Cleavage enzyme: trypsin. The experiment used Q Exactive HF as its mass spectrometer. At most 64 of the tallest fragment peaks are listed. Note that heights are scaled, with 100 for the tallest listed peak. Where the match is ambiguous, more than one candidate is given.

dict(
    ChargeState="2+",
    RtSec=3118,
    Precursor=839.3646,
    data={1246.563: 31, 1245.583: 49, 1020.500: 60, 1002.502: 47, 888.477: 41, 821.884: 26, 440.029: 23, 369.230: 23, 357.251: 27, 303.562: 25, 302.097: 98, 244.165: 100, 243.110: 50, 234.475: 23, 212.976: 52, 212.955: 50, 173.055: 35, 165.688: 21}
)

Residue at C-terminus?
Lysine (K).

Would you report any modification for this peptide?
Nope.

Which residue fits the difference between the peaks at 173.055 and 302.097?
Here the gap is 129.042, a match for glutamate (E) with its residue mass of 129.043.

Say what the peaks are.
y2 = 244.17 | b3 = 302.10 | int. QN = 243.11 | y11 = 1245.58 | y9 = 1002.50 | y8 = 888.48 | b2 = 173.06 | y3 = 357.25

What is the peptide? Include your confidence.
DGEMDQNSDTLDLPK
Reliability: 99%

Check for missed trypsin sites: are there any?
No missed cleavages.

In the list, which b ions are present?
b2 and b3.

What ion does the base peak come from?
The annotation at m/z 244.165 is y2, which stands for the last 2 residues (PK), charge 1+.